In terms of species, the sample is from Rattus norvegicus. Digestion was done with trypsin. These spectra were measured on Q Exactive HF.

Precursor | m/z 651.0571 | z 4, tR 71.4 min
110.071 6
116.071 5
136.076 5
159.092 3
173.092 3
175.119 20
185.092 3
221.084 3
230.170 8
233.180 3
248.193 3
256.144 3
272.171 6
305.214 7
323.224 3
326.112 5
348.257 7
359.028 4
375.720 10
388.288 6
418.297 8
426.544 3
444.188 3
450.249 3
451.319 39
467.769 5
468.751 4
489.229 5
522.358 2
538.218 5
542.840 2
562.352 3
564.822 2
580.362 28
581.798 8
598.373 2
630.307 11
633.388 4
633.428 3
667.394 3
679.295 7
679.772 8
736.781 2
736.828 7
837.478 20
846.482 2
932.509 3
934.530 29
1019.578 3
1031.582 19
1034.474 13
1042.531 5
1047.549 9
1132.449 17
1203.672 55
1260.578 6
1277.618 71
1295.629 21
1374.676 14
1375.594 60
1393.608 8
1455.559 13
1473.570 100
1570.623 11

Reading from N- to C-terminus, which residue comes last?
Lysine (K).

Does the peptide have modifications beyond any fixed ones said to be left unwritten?
Yes: a TMTpro tag on the N-terminus, phosphorylation on S3, phosphorylation on T4 and a TMTpro tag on K16.

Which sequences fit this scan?
(+304.21)-RHS(+79.97)T(+79.97)EGPEDPPPWAEK(+304.21) 99%

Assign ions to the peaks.
y1 = 451.319, y2 = 580.362, y4 = 837.478, y5 = 934.530, y5 2+ = 467.769, y6 = 1031.582, y7 2+ = 564.822, b2 = 598.373, b5 2+ = 538.218, b6 = 1132.449, b8 2+ = 679.772, b9 = 1473.570, b10 = 1570.623, y2-H2O = 562.352, y3-H2O = 633.388, b3-H3PO4 = 667.394, b5-H3PO4 2+ = 489.229, b6-H3PO4 = 1034.474, b8-H3PO4 = 1260.578, b9-H3PO4 = 1375.594, b9-H2O = 1455.559, b10-H3PO4 2+ = 736.828, imm. H = 110.071, imm. W = 159.092, whole tag = 305.214